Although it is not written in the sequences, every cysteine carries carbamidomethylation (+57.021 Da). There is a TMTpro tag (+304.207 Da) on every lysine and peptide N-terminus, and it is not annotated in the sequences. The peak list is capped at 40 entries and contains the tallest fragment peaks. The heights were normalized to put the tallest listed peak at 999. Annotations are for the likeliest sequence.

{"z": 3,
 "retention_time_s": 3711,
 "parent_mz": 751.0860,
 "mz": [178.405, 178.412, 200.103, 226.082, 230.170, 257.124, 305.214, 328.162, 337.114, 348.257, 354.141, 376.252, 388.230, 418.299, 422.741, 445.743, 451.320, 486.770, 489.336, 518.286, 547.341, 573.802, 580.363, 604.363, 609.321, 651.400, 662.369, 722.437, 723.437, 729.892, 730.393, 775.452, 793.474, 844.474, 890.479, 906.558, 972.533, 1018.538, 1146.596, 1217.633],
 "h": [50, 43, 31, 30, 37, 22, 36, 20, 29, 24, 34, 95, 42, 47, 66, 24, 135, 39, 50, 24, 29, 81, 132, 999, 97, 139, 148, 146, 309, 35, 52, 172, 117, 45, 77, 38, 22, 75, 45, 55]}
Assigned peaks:
mz,ion
451.320,y1
580.363,y2
651.400,y3
722.437,y4
793.474,y5
906.558,y6
418.299,b1
547.341,b2
662.369,b3
775.452,b4
890.479,b5
1018.538,b6
1146.596,b7
1217.633,b8
729.892,y11-18(2+)
730.393,y11-17(2+)
200.103,internal QA
257.124,internal QQ
328.162,internal QQA
305.214,intact tag
Shortlist: {"IEDLS[Formyl]QQAQLAAAEK": "90%"}
Formula: C85[13C]14H165N21[15N]4O33; Monoisotopic mass: 2250.2353 Da; Intensity explained: 42%; Cleavages seen: 14 of 14; Protein's organism: Homo sapiens; Residues the ladder does not order: none

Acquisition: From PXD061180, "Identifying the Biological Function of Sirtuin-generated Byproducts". Organism of origin: Homo sapiens. Conditions of this sample: strain: HCT116; material: cell lysate; extract: soluble fraction after 48-58 °C heat gradient; multiplexed treatments: water control, O-acetyl-ADP-ribose, ADP-ribose, nicotinamide, NAD, AMP (1 mM each). Protease used: trypsin. The peptide ions were fragmented by HCD; the mass spectrometer was Orbitrap Fusion Lumos.